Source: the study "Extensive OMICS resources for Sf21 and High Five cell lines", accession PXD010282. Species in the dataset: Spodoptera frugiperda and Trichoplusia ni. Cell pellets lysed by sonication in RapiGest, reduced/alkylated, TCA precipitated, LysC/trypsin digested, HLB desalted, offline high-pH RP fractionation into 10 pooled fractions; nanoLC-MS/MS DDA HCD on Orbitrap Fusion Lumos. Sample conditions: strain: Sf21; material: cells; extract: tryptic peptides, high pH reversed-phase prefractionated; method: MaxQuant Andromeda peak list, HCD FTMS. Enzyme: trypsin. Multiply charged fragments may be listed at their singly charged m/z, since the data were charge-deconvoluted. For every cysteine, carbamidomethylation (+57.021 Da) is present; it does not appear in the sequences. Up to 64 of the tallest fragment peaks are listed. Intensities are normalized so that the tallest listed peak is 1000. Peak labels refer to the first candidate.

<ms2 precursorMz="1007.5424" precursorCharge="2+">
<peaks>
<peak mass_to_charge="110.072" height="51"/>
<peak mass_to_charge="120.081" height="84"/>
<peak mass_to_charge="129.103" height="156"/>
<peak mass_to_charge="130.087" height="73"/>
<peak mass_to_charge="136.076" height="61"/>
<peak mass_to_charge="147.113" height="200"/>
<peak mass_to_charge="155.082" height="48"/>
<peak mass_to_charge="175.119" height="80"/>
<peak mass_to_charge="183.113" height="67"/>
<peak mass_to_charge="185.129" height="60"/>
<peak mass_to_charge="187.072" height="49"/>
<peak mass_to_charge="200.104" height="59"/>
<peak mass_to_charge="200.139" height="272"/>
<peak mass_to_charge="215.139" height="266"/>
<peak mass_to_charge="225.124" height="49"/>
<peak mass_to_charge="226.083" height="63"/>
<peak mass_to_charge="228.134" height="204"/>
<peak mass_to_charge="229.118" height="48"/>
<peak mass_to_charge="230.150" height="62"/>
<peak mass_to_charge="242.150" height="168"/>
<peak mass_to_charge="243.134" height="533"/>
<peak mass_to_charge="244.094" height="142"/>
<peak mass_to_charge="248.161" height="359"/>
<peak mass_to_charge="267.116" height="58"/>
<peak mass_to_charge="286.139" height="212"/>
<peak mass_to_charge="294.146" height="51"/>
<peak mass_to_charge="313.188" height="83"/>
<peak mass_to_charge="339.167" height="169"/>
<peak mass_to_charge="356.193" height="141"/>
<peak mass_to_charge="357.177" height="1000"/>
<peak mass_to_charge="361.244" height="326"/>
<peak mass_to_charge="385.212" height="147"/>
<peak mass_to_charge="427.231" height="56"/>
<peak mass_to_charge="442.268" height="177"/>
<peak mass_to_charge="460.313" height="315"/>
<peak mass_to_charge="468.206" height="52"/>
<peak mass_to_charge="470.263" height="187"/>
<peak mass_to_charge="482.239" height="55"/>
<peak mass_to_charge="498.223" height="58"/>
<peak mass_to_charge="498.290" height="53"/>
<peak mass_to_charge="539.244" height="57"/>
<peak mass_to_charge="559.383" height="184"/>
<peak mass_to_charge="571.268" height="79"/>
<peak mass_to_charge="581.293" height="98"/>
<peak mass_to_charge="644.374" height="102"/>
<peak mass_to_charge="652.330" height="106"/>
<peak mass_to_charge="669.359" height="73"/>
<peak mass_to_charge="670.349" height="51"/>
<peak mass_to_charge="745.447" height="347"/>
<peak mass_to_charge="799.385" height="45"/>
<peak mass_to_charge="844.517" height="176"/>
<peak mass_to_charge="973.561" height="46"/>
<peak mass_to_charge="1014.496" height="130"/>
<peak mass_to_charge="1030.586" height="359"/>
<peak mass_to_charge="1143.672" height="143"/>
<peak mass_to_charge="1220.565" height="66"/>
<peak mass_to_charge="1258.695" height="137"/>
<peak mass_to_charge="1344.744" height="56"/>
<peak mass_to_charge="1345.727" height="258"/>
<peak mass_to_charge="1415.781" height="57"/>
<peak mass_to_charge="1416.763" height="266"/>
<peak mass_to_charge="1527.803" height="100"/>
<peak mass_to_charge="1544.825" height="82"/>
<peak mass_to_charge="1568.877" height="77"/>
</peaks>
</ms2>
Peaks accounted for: y1 (147.113); y2 (248.161); y3 (361.244); y4 (460.313); y5 (559.383); y7 (745.447); y8 (844.517); y9 (973.561); y10 (1030.586); y11 (1143.672); y12 (1258.695); y13 (1345.727); y14 (1416.763); y15 (1544.825); b2 (243.134); b3 (357.177); b4 (470.263); b6 (669.359); y1-H2O (129.103); y1-NH3 (130.087); y2-H2O (230.150); y15-NH3 (1527.803); b2-H2O (225.124); b3-H2O (339.167); b5-NH3 (581.293); b6-NH3 (652.330); a2 (215.139); a4 (442.268); GQ(deam) internal (187.072); QA internal (200.104); NL-CO internal (200.139); EN-H2O internal (226.083); NL internal (228.134); DL internal (229.118); LQ internal (242.150); EN internal (244.094); DLG internal (286.139); LQA internal (313.188); NLQ internal (356.193); VGEV internal (385.212); NLQA internal (427.231)
Proposed sequence: LENLQASDLGQ(deam)VGEVVITK (confidence 0.99)
Modifications: deamidation on Q11
Molecular formula: C87H148N22O32
Error: +3.6 ppm
Backbone bonds with an ion: 16 of 18
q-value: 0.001
Residues whose order the peaks leave open: L1-E2, G13-E14